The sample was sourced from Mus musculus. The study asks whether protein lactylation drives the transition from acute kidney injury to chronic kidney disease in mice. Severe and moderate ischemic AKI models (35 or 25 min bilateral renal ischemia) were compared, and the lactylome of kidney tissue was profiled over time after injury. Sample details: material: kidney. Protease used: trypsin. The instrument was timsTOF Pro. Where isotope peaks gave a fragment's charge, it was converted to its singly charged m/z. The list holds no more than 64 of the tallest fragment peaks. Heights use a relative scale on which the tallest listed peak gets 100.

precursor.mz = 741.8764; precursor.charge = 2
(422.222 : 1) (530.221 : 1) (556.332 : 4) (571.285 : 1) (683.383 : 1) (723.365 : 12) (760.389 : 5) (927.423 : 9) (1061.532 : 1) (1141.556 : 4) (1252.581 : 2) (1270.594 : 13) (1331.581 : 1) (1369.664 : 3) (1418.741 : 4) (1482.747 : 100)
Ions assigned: y4 = 422.222, y7 = 723.365, y9 = 927.423, y10 = 1141.556, y10^2 = 571.285, y11 = 1270.594, y12 = 1369.664, b4 = 556.332, b6 = 760.389, b9 = 1061.532, y11-H2O = 1252.581, precursor = 1482.747
Peptide: IVEK(hib)GM(ox)PGFSTSK, 90%
Modified residues: hydroxyisobutyrylation on K4 and oxidation on M6 | Error: -3.6 ppm | Matched intensity: 96% | Bond coverage: 6 of 12 | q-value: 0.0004 | Protein: Isovaleryl-CoA dehydrogenase, mitochondrial (Ivd, Q9JHI5) | Residues: 227-239 | Measured neutral mass: 1481.738 Da | Specificity: one end was not made by the enzyme | Order not fixed by the main ion series: G5-M6, P7-F9, S10-K13